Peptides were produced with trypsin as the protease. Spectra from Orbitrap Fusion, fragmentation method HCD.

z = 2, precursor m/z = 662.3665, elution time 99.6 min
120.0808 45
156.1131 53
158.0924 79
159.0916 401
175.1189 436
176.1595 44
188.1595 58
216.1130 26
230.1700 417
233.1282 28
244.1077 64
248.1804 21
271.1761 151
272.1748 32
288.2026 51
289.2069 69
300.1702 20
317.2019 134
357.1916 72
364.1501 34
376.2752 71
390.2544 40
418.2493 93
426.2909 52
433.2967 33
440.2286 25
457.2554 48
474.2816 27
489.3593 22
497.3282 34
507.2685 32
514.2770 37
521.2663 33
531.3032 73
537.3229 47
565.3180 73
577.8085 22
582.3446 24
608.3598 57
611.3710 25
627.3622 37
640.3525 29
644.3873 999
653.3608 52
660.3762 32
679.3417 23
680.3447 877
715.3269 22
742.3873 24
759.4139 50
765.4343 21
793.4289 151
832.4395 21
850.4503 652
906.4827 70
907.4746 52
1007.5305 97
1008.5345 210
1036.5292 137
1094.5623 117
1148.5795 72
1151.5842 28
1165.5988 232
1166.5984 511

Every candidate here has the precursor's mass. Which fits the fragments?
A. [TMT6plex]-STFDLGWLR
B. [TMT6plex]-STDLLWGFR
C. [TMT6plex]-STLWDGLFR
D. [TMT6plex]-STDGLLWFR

A

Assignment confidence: 0.99
Assignments:
mz,ion
120.0808,F immonium
158.0924,y1-NH3
159.0916,W immonium
175.1189,y1
216.1130,internal GW-CO
230.1700,intact tag
244.1077,internal GW
271.1761,y2-NH3
272.1748,internal WL-CO
288.2026,y2
289.2069,a1
300.1702,internal WL
317.2019,b1
357.1916,internal LGW
364.1501,internal TFD
390.2544,a2
418.2493,b2
457.2554,y3-NH3
474.2816,y3
514.2770,y4-NH3
531.3032,y4
537.3229,a3
565.3180,b3
627.3622,y5-NH3
644.3873,y5
653.3608,parent-H2O^2+
680.3447,b4
742.3873,y6-NH3
759.4139,y6
765.4343,a5
793.4289,b5
832.4395,b6-H2O
850.4503,b6
906.4827,y7
1007.5305,y8
1008.5345,a7
1036.5292,b7